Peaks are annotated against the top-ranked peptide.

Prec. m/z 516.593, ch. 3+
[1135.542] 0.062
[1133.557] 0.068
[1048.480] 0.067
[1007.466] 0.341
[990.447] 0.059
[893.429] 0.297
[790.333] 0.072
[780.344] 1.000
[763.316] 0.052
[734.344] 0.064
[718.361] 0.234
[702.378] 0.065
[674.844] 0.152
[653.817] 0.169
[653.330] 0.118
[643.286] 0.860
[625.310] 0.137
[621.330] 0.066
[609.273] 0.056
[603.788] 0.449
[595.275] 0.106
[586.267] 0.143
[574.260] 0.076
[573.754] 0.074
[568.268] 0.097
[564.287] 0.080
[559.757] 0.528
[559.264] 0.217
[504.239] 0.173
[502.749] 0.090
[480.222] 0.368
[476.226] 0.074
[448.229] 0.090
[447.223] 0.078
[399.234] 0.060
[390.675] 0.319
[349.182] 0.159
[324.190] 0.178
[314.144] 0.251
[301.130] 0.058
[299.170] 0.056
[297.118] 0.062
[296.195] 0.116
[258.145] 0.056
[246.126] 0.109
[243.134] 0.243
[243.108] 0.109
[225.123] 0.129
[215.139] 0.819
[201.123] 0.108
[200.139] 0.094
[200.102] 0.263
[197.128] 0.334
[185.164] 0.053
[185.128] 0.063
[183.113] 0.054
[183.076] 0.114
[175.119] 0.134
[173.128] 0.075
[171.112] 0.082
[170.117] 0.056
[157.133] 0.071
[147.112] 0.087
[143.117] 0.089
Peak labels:
143.117 int VA-28
171.112 int VA
175.119 y1
200.102 int AQ
215.139 a2
225.123 b2-18
243.108 int QN
243.134 b2
299.170 int VAQ
301.130 int HY
314.144 int AQN
324.190 b3-18
349.182 y3
390.675 y6^2
480.222 y4
504.239 y8^2
559.264 y9-18^2
559.757 y9-17^2
568.268 y9^2
595.275 y10-17^2
603.788 y10^2
643.286 y5
763.316 y6-17
780.344 y6
893.429 y7
990.447 y8-17
1007.466 y8
Proposed sequence: ELVAQNIHYMSSR, very high, 99%
PTMs: none; Formula: C66H106N20O21S; Cleavages seen: 10 of 12; Protein match: Fis family transcriptional regulator (B9G79_04180, A0A1Z3N5Q4); Species: Bdellovibrio bacteriovorus; Measured neutral mass: 1546.757 Da; Order not shown by the fragments: E1-L2

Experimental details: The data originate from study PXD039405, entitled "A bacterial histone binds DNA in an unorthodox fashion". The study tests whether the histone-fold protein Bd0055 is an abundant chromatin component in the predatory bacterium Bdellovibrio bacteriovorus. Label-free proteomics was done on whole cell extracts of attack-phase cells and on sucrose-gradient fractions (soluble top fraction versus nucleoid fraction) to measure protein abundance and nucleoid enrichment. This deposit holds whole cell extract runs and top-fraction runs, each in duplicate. Experimental condition: organism: Bdellovibrio bacteriovorus; material: cells; extract: whole cell extract; method: Q Exactive, HCD, 120 min gradient. Digestion enzyme: trypsin. Acquired with HCD fragmentation.